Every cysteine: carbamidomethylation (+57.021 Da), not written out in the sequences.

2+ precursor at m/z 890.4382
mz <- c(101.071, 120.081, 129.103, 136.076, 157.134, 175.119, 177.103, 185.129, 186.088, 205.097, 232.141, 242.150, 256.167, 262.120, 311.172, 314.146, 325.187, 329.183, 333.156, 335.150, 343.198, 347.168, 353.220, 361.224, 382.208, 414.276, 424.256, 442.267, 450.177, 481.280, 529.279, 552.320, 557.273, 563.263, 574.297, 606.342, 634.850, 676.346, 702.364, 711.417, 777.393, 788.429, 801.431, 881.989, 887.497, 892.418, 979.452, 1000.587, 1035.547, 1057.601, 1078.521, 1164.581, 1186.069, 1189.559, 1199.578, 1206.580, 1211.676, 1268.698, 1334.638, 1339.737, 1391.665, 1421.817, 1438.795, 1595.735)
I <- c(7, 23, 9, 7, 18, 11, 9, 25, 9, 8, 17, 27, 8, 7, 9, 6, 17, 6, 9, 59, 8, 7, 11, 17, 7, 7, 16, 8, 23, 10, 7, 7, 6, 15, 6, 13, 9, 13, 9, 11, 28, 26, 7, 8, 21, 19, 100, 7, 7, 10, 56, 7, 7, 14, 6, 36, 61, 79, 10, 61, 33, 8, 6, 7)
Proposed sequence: ALGFGQQVSDTLLDCR 0.99
Modified residues: only the fixed ones | Chemical formula: C75H122N22O26S | Precursor error: -0.2 ppm | Cleavages seen: 14 of 15 | Protein's organism: Gallus gallus | Precursor neutral mass: 1778.862 Da | Residues the ladder does not order: A1-L2
Identified fragments: y8 (979.45), y2 (335.15), y9 (1078.52), y10 (1206.58), y12 (1391.67), y6 (777.39), b3 (242.15), b2 (185.13), y3 (450.18), imm. F (120.08), y7 (892.42), a2 (157.13), y4 (563.26), y10-NH3 (1189.56), y5 (676.35), y1 (175.12), y11 (1334.64), internal-GF-CO (177.10), internal-GQ (186.09), b7 (702.36), internal-FGQ (333.16), internal-GF (205.10), imm. Q (101.07), b8 (801.43), internal-GFG (262.12), b6-NH3 (557.27), b6 (574.30), internal-GQQ (314.15)

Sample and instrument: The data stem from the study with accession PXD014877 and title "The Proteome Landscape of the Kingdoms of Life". Recorded for this sample: organism: Gallus gallus; fraction: high-pH fraction 7. Digestion enzyme: trypsin. Fragment spectra were generated by HCD and measured on Q Exactive.